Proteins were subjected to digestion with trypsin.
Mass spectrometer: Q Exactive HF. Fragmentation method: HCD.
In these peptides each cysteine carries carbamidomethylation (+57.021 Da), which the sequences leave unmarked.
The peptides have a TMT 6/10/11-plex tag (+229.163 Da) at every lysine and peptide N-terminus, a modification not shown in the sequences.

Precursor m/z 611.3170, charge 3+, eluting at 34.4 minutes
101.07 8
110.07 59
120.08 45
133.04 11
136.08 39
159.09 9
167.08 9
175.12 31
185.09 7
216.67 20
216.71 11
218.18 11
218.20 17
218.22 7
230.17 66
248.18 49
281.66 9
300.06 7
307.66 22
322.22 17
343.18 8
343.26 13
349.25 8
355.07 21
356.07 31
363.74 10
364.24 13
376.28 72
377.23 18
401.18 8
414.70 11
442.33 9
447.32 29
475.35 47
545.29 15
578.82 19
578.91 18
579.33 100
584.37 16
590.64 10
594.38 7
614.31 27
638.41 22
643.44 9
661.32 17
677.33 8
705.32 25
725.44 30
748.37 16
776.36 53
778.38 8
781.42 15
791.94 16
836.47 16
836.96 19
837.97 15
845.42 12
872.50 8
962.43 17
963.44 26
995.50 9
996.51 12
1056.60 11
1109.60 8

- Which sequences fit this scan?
  1. NSNCAPSFSYVK (prob. 90%)

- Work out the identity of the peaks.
  376.28 → y1
230.17 → intact tag
776.36 → b5
475.35 → y2
120.08 → immonium F
136.08 → immonium Y
725.44 → y4
705.32 → b4
638.41 → y3
748.37 → a5
545.29 → b3
133.04 → immonium C(cam)
1056.60 → y7
677.33 → a4
872.50 → y5